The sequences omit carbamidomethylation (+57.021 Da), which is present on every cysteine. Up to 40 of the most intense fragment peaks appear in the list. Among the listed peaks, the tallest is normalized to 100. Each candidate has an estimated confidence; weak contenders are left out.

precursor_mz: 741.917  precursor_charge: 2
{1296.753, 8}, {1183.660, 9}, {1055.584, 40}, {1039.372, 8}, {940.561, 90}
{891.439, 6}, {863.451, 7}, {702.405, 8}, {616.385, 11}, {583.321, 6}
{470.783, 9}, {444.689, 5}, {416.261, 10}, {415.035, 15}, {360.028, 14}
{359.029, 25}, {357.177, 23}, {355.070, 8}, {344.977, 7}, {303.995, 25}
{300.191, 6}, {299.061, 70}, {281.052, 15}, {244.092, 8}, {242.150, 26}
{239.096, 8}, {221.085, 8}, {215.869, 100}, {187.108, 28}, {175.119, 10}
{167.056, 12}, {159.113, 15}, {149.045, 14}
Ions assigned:
| m/z | ion |
|---|---|
| 175.119 | y1 |
| 416.261 | y3 |
| 616.385 | y5 |
| 940.561 | y8 |
| 470.783 | y8^2 |
| 1055.584 | y9 |
| 1183.660 | y10 |
| 187.108 | b2 |
| 300.191 | b3 |
| 583.321 | y10-18^2 |
| 159.113 | a2 |
| 357.177 | internal-LQD |
Best match: SVLQDPNLSLLQR
Reliability: high
Alternatives: n/a
Formula: C64H111N19O21; Theoretical neutral mass: 1481.8202 Da; Share of listed intensity explained: 39%; Cleavages seen: 7 of 12; Species: Danio rerio; Observed mass: 1481.819 Da; Stretches of unproven order: S1-V2, P6-L8, S9-L10, L11-Q12

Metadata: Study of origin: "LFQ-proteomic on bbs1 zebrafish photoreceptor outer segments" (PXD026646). The sample material stems from Danio rerio. Recorded for this sample: material: photoreceptor outer segments (retina); genotype: bbs1 knockout; time: adult, 5 months; extract: sucrose gradient enriched outer segments. Proteolysis: trypsin. Which instrument and fragmentation? Q Exactive HF and HCD.